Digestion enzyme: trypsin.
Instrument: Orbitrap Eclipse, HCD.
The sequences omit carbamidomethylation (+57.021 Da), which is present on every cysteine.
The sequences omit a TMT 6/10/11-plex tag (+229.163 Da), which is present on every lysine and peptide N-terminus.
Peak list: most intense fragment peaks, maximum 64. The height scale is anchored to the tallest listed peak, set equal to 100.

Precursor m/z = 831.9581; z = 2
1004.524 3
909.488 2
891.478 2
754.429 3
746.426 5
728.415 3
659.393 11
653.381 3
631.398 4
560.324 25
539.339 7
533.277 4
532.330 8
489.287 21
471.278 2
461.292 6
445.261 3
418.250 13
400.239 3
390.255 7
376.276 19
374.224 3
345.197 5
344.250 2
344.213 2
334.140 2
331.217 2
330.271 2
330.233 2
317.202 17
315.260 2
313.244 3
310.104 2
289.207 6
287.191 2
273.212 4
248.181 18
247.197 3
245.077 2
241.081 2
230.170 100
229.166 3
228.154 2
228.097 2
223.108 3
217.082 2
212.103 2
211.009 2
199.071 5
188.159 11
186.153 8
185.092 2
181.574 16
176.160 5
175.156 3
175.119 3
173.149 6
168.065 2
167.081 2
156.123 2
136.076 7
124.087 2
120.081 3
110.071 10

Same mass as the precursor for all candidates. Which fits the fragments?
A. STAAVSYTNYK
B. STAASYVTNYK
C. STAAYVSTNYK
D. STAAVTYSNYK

The answer is STAAVSYTNYK, option A. Totals of matched b and y ions: 12 for A, 9 for B, 9 for C and 9 for D.

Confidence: confident
Labelled peaks: 230.170 [whole tag], 560.324 [b(4)], 489.287 [b(3)], 376.276 [y(1)], 317.202 [b(1)], 418.250 [b(2)], 659.393 [b(5)], 532.330 [a(4)], 136.076 [imm Y], 390.255 [a(2)], 539.339 [y(2)], 461.292 [a(3)], 289.207 [a(1)], 746.426 [b(6)], 631.398 [a(5)], 728.415 [b(6)-H2O], 400.239 [b(2)-H2O], 653.381 [y(3)], 1004.524 [y(6)], 754.429 [y(4)], 471.278 [b(3)-H2O], 909.488 [b(7)], 891.478 [b(7)-H2O]